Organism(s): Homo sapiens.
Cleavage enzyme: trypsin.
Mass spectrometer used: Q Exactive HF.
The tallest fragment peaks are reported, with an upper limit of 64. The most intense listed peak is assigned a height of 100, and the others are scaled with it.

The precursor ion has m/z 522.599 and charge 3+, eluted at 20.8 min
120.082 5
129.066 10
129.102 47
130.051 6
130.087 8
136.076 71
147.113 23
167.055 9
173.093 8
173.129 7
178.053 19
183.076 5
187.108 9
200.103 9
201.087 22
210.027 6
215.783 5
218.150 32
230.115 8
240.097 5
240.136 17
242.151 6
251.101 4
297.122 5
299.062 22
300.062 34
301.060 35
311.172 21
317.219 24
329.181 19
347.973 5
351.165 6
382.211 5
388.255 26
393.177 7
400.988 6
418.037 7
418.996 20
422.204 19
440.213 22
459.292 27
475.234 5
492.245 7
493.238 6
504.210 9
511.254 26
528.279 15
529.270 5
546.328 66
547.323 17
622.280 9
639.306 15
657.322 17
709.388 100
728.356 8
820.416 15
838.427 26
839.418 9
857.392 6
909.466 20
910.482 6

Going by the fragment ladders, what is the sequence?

The precursor ion (m/z 522.599, charge 3+) has a neutral mass of 1564.775 Da.

We read the y series from the C-terminus, starting from water plus a proton (19.018):
y1 147.113: +128.095 = K
y2 218.150: +71.037 = A
y3 317.219: +99.069 = V
y4 388.255: +71.036 = A
y5 459.292: +71.037 = A
y6 546.328: +87.036 = S
y7 709.388: +163.060 = Y
y8 838.427: +129.039 = maybe E
y9 909.466: +71.039 = A
From the last y ion to the whole peptide (MH+): 656.32 = a gap, not read here

In the b series, reading runs from the N-terminus and begins at a proton (1.007):
b(n) 329.181: +328.174 = a gap, not read here
b(n) 529.270: +200.089 = tentatively A + E, order unknown
b(n) 657.322: +128.052 = Q
b(n) 728.356: +71.034 = A
b(n) 857.392: +129.036 = maybe E

From these steps alone: <328.174><200.089>QA<129.036>YSAAVAK.

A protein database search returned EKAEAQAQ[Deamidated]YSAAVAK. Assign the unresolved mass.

328.174: EKA, 328.175 by calculation
200.089: EA, 200.080 by calculation
129.036: Q[Deamidated], 129.043 by calculation
Total: 1564.773 Da calculated, 1564.775 Da from the precursor.

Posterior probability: 99%
What each peak is: 709.388 y7; 136.076 immonium Y; 546.328 y6; 129.102 y1-18; 218.150 y2; 459.292 y5; 511.254 b5-18; 388.255 y4; 838.427 y8; 317.219 y3; 147.113 y1; 201.087 int AE; 440.213 b4-18; 311.172 b3-18; 909.466 y9; 329.181 b3; 657.322 b6; 240.136 b2-18; 820.416 y8-18; 639.306 b6-18; 200.103 int AQ; 728.356 b7; 230.115 int SAA; 173.093 int AE-28; 130.087 y1-17; 393.177 int YSAA; 242.151 int AAV; 857.392 b8; 529.270 b5; 183.076 int AE-18; 251.101 int YS